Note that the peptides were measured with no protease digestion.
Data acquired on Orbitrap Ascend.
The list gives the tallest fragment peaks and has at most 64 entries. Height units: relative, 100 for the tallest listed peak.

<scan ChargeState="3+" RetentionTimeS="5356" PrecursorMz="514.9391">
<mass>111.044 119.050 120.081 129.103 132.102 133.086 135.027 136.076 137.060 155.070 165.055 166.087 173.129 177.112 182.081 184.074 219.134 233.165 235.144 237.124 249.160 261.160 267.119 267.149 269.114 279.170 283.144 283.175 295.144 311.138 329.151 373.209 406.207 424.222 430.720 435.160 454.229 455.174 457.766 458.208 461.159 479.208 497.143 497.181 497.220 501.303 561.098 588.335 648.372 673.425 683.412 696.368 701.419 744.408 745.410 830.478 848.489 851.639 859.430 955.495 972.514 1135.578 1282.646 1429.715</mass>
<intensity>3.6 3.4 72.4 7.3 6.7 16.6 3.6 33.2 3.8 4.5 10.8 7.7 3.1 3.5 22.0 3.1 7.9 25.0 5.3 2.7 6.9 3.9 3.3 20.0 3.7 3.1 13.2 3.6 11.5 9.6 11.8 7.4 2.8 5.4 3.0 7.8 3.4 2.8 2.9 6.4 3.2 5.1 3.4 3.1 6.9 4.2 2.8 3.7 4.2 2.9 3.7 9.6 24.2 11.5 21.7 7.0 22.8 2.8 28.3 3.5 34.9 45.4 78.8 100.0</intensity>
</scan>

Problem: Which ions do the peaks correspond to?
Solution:
120.08 → immonium F
136.08 → immonium Y
182.08 → y1
233.17 → a2
261.16 → b2
267.15 → int FF-CO
269.11 → y2
283.14 → int FY-CO
295.14 → int FF
311.14 → int FY
406.21 → int YKN
424.22 → int FYL
454.23 → y4
458.21 → int FFY
696.37 → y6
859.43 → y7
955.50 → y8-NH3
972.51 → y8
1135.58 → y9
1282.65 → y10
1429.72 → y11

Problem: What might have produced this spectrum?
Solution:
1. IFFYLYKNKGSY (99%)